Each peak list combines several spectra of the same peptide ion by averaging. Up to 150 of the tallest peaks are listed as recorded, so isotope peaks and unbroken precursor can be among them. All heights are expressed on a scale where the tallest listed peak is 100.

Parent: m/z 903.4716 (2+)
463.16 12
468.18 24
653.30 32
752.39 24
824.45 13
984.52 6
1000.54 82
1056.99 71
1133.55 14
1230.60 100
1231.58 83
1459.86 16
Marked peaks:
m/z 653.30: y5
m/z 752.39: y6
m/z 1133.55: y9
m/z 1230.60: y10
m/z 1231.58: y10 iso1
Candidate peptides:
- AIYLDPFYAVLEYTK (prob. 90%)
Modified residues: none
Monoisotopic mass: 1804.9287 Da
Order taken from the database: A1-D5, F7-A9, L11-K15

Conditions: Organism(s): Zea mays. Ion dissociation was performed by HCD. Fragment tolerance: 0.5 m/z.